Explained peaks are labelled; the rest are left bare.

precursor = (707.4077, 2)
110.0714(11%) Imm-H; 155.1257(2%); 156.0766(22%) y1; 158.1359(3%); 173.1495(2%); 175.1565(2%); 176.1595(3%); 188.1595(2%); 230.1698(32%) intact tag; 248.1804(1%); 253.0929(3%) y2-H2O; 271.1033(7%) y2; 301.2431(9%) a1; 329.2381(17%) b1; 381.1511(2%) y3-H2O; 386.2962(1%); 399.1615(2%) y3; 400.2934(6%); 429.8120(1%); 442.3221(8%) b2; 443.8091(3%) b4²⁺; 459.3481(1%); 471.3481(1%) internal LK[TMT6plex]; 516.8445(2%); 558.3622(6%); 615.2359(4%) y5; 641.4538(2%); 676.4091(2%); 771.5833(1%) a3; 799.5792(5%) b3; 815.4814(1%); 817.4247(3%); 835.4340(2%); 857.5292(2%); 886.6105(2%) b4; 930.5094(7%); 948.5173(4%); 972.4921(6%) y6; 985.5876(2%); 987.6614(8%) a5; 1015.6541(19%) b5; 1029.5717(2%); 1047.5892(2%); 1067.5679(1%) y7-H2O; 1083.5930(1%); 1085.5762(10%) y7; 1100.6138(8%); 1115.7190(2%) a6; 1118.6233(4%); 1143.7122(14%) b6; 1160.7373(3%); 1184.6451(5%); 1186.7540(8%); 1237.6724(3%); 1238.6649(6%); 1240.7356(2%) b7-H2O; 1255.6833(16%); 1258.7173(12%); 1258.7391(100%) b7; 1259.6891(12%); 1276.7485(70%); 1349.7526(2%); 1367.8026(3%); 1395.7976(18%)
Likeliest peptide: [TMT6plex]-VLK[TMT6plex]SEQDH
How sure: confident
Next best: n/a
Chemical formula: C56[13C]8H106N14[15N]2O19
Theoretical neutral mass: 1412.8029 Da
Share of listed intensity explained: 56%
Bond coverage: 7 of 7
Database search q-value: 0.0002
Order not fixed by the main ion series: none

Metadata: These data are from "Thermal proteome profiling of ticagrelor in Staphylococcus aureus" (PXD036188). The sample is from Staphylococcus aureus. Sample conditions: tmt mix: ticagrelor doses and temperatures (2D thermal proteome profiling). Enzyme used for proteolysis: trypsin. Acquisition was done on Q Exactive.